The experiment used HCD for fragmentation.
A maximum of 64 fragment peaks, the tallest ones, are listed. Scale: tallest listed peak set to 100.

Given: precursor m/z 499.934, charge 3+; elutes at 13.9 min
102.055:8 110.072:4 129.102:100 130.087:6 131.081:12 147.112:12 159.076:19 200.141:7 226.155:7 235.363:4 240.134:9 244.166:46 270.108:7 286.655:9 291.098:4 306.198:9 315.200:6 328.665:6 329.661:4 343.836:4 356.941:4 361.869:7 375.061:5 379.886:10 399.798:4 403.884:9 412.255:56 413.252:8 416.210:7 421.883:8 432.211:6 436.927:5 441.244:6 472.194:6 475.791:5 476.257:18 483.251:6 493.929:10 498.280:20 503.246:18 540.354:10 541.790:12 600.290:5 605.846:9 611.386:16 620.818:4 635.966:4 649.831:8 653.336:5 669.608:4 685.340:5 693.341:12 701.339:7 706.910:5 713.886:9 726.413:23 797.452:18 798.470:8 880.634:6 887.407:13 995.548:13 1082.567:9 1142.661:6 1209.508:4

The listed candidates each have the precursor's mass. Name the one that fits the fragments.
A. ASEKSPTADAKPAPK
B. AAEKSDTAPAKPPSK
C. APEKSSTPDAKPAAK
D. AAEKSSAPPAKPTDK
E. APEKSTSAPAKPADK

A

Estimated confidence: near certain, 99%
What each peak is: {"102.055": "imm. E", "129.102": "y1-H2O", "130.087": "y1-NH3", "131.081": "a2", "147.112": "y1", "159.076": "b2", "200.141": "int AK", "226.155": "y2-H2O", "244.166": "y2", "270.108": "b3-H2O", "306.198": "y6++", "315.200": "y3", "412.255": "y4", "416.210": "b4", "432.211": "int SEKS", "441.244": "y9-NH3++", "476.257": "y14+++", "493.929": "prec-H2O+++", "498.280": "y10++", "503.246": "b5", "540.354": "y5", "541.790": "y11++", "600.290": "b6", "605.846": "y12++", "611.386": "y6", "701.339": "b7", "713.886": "y14++", "726.413": "y7", "797.452": "y8", "887.407": "b9", "995.548": "y10", "1082.567": "y11"}